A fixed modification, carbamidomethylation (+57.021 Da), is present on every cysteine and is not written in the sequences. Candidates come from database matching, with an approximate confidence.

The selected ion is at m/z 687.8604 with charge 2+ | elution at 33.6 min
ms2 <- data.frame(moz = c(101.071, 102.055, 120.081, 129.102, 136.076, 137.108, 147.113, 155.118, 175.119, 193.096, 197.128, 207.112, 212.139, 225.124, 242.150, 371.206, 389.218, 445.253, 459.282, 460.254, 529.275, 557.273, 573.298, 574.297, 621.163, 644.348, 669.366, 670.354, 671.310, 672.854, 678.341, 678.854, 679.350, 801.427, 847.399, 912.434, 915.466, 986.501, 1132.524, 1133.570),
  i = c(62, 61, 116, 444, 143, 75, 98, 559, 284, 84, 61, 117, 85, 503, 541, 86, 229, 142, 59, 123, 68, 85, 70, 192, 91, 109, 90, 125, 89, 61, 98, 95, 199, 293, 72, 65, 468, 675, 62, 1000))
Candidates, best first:
1) [+26.0157]-SKFANLNEQAAR [70%]
Labelled peaks: immonium Q 101.071; immonium E 102.055; immonium F 120.081; y_1 175.119; b_2-17 225.124; b_2 242.150; b_3-18 371.206; b_3 389.218; y_4 445.253; b_4 460.254; b_5-17 557.273; b_5 574.297; b_6-18 669.366; b_6-17 670.354; y_6-17 671.310; prec-18^2+ 678.854; prec-17^2+ 679.350; b_7 801.427; y_8 915.466; y_9 986.501; y_10 1133.570

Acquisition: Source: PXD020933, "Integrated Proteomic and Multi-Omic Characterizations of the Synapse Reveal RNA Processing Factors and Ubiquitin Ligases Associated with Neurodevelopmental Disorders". The study's record names Homo sapiens and Mus musculus. Digestion protease: trypsin. Spectra were recorded on Q Exactive using HCD fragmentation.